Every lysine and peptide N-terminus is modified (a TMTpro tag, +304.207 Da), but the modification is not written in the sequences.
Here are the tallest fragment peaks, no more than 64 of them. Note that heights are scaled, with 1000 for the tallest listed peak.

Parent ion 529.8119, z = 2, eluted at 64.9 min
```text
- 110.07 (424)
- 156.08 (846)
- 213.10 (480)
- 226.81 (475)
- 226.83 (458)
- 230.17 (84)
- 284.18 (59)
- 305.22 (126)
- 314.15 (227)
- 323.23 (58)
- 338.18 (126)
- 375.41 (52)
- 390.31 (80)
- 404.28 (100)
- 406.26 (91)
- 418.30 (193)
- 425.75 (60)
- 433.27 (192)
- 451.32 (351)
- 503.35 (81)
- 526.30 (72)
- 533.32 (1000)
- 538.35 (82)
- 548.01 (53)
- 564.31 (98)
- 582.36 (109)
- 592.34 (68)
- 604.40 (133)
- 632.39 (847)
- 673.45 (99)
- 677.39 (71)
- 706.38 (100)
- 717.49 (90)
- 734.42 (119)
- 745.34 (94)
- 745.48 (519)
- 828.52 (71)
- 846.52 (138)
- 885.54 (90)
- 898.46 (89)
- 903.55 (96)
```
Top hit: LDVLTGH
Match confidence: 99%
Modifications: only the fixed ones; Formula: C41[13C]7H80N10[15N]2O14; Explained intensity: 62%; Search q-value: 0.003; Protein match: Adenylosuccinate synthetase (purA, Q6MN06); Neutral mass: 1057.609 Da; Residues whose order the peaks leave open: none
Fragment ions: y1 +H (156.08) | y2 +G (213.10) | y3 +T (314.15) | y5 +VL (526.30) | b1 +L (418.30) | b2 +D (533.32) | b3 +V (632.39) | b4 +L (745.48) | b5 +T (846.52) | b6 +G (903.55) | b6-H2O (885.54) | a1 (390.31) | a3 (604.40) | a4 (717.49) | H immonium (110.07) | tag ion (305.22)

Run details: Cleaved with trypsin. The measurements were made on Orbitrap Fusion Lumos.